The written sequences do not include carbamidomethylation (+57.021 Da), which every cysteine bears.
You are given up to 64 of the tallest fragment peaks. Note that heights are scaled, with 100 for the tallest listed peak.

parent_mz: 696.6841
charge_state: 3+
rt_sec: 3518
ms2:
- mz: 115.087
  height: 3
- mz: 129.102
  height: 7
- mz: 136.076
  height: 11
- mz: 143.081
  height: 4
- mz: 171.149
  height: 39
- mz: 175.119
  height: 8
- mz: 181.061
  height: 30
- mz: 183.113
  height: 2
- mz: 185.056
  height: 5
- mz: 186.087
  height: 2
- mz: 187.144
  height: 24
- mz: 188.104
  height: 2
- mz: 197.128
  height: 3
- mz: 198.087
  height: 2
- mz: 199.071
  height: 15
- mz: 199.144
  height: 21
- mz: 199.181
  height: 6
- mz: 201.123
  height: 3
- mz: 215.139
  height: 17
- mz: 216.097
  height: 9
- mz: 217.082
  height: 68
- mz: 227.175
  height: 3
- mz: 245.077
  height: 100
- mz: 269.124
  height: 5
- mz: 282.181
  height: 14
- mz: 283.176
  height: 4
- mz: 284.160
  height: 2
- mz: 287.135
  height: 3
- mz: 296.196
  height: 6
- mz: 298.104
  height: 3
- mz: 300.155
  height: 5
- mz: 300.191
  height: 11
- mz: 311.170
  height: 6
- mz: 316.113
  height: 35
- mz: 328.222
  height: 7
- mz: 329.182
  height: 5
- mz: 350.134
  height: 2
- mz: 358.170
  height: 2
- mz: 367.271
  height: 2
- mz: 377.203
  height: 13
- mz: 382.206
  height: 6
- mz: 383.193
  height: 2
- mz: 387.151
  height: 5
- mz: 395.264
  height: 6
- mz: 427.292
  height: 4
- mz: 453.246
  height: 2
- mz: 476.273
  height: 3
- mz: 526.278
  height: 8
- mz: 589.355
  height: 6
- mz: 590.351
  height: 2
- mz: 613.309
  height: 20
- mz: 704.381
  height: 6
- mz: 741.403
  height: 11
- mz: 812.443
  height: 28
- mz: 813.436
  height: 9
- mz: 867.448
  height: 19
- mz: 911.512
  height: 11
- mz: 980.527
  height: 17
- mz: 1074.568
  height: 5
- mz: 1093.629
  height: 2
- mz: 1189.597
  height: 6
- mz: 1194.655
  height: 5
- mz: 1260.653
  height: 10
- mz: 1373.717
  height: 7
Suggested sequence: DEAANTLIADYVAKSGFFR [secure, 99%]
Molecular formula: C94H142N24O30
Calculated monoisotopic mass: 2087.0324 Da
Precursor error: -0.9 ppm
Cleavages seen: 12 of 18
From protein: Collectin-10 (COLEC10, Q9Y6Z7)
Measured neutral mass: 2087.030 Da
Order taken from the database: D1-E2, N5-L7, I8-A9, G16-F18
Fragment assignments: int(AA-CO) 115.087, Y immonium 136.076, int(AA) 143.081, y1 175.119, int(AN) 186.087, int(TL-CO) 187.144, int(NT-CO) 188.104, int(TL-H2O) 197.128, int(NT-H2O) 198.087, int(LI-CO) 199.181, int(TL) 215.139, int(NT) 216.097, a2 217.082, int(LI) 227.175, b2 245.077, int(ANT-H2O) 269.124, int(ANT) 287.135, b3-H2O 298.104, int(IAD) 300.155, int(NTL-H2O) 311.170, b3 316.113, int(TLI) 328.222, int(NTL) 329.182, int(ADY) 350.134, int(AANT) 358.170, b4 387.151, y4 526.278, y5 613.309, y6 741.403, y7 812.443, y8 911.512, y9 1074.568, y10 1189.597, y12 1373.717

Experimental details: The sample was taken from Homo sapiens. The protease here was trypsin. Fragmentation technique: HCD.